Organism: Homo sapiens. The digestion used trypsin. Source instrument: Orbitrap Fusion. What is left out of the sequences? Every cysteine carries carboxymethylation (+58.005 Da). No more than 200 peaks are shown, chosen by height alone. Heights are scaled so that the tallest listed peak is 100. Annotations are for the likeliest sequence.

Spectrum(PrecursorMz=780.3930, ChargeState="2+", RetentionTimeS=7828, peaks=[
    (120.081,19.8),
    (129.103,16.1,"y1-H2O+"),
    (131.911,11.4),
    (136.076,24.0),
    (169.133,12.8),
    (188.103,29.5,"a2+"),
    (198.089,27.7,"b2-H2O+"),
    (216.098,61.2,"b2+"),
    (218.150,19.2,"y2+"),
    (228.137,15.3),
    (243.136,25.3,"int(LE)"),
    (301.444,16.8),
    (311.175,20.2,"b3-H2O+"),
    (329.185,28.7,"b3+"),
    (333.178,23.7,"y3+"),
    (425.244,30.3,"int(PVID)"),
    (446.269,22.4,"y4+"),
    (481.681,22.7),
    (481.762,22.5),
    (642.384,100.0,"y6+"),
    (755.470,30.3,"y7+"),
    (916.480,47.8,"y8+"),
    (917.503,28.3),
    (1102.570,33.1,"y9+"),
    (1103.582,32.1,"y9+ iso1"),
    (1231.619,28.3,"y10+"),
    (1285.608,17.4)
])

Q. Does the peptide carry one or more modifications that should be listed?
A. No, nothing to report.

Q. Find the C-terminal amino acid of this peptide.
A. K, lysine.

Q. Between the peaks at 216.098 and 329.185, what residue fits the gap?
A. The gap comes to 113.087. The residue that fits is leucine or isoleucine (L/I), residue mass 113.084.

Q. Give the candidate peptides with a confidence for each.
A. NTLEWCLPVIDAK
Probability: 0.99

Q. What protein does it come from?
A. Coatomer subunit delta (ARCN1, P48444), residues 436 to 448.